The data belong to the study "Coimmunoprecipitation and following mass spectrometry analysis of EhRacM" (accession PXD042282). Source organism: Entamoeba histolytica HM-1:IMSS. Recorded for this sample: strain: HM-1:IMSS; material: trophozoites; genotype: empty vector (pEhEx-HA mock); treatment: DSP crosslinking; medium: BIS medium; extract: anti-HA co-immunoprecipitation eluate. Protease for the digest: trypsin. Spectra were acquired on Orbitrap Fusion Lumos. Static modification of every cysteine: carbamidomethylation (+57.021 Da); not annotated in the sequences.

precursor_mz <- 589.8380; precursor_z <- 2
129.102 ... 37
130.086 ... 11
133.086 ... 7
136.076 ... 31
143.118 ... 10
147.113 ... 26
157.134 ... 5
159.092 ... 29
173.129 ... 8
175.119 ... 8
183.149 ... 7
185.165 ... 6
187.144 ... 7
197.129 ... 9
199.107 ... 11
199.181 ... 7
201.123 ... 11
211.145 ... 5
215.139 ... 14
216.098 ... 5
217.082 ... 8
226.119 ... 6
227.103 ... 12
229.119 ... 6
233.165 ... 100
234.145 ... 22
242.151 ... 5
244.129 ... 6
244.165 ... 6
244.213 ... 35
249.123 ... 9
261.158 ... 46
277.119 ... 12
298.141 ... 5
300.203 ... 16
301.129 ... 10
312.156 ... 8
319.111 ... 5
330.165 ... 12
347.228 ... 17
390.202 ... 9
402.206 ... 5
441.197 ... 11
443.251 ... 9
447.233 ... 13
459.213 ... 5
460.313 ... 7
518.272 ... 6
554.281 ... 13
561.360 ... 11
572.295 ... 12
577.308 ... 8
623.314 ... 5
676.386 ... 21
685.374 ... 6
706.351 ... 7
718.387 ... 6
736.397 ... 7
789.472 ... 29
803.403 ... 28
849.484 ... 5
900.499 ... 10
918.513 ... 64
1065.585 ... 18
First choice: LFELDTLLSK, secure, 99%
Precursor error: +1.7 ppm
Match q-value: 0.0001
Organism: Entamoeba histolytica
Measured neutral mass: 1177.661 Da
Residues whose order the peaks leave open: none
Peak labels:
y1-H2O	129.102
y1-NH3	130.086
y1	147.113
internal-LS-CO	173.129
internal-TL-CO	187.144
internal-TL-H2O	197.129
internal-LS	201.123
internal-TL	215.139
internal-DT	217.082
internal-LD	229.119
a2	233.165
y2	234.145
internal-FE-CO	249.123
b2	261.158
internal-FE	277.119
internal-LDT-H2O	312.156
internal-LDT	330.165
y3	347.228
b3	390.202
internal-LDTL	443.251
y4	460.313
y5	561.360
y6	676.386
y7	789.472
y8-H2O	900.499
y8	918.513
y9	1065.585